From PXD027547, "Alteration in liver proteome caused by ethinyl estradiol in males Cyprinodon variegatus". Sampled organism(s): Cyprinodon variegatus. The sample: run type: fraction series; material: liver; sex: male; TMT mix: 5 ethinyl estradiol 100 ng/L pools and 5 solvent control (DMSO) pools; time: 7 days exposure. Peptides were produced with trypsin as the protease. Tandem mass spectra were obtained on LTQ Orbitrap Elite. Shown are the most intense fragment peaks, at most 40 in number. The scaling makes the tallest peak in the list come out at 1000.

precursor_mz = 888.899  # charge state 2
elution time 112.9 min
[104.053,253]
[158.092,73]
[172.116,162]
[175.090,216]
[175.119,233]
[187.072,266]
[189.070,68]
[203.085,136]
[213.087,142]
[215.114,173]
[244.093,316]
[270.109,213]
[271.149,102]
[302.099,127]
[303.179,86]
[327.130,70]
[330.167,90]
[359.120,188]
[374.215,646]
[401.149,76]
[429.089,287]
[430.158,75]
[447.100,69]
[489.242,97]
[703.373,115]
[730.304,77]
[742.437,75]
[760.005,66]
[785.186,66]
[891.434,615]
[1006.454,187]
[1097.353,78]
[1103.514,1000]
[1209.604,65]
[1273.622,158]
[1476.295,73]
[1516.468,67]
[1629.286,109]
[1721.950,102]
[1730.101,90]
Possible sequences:
* MADGEGLPDGMTLDAAGR (99%)
Chemical formula: C71H117N21O28S2
Intensity explained: 77%
Precursor neutral mass: 1775.783 Da
Assignments: 104.05 immonium M, 158.09 y1-NH3, 175.09 a2, 175.12 y1, 187.07 int AD, 189.07 int GM, 203.09 b2, 213.09 int PD, 215.11 y2-NH3, 244.09 int ADG, 270.11 int PDG, 302.10 int DGE, 303.18 y3, 330.17 int TLD, 359.12 int DGEG, 374.22 y4, 401.15 int PDGM, 489.24 y5, 703.37 y7, 891.43 y9, 1006.45 y10, 1103.51 y11, 1273.62 y13